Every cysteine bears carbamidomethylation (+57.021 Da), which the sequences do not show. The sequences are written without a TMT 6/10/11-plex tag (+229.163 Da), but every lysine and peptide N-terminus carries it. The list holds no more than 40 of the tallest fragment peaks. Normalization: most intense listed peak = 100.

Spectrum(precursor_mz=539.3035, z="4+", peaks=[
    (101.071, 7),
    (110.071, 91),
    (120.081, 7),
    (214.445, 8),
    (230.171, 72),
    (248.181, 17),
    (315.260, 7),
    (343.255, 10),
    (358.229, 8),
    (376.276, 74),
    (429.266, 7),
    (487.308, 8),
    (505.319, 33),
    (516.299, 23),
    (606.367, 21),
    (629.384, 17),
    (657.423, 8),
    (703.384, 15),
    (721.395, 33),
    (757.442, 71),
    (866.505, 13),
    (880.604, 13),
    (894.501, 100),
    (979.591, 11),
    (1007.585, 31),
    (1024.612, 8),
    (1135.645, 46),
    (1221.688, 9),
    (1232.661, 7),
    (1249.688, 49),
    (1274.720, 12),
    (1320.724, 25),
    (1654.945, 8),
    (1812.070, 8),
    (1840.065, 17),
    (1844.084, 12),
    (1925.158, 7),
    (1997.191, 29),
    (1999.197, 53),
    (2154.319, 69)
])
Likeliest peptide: QASIQHIQNAIDTEK (99%)
PTMs: only the fixed ones; Elemental formula: C87[13C]8H158N24[15N]2O30; Matched intensity: 72%; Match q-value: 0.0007; Protein: ATP synthase peripheral stalk subunit b, mitochondrial (ATP5PB, P24539); Location: 140-154; Organism: Homo sapiens; Order not fixed by the main ion series: none
Annotation: 101.07 Imm-Q; 110.07 Imm-H; 230.17 tag ion; 358.23 b_1+; 376.28 y_1+; 429.27 b_2+; 487.31 y_2-H2O+; 505.32 y_2+; 516.30 b_3+; 606.37 y_3+; 629.38 b_4+; 703.38 y_4-H2O+; 721.40 y_4+; 757.44 b_5+; 866.51 a_6+; 894.50 b_6+; 979.59 a_7+; 1007.59 b_7+; 1135.65 b_8+; 1221.69 a_9+; 1232.66 b_9-NH3+; 1249.69 b_9+; 1320.72 b_10+

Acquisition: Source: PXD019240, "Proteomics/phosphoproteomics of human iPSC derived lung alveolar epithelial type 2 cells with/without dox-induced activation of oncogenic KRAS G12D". Taxon: Homo sapiens. The sample: strain: iPSC line with NKX2-1 GFP and SFTPC tdTomato reporters; material: iPSC-derived alveolar epithelial type 2 cells; genotype: doxycycline-inducible KRAS G12D in AAVS1; extract: whole proteome; tmt mix: doxycycline vs vehicle. Protein cleavage by trypsin. The measurements were made on Q Exactive HF-X. Fragments with a clear isotope pattern were recalculated as singly charged ions.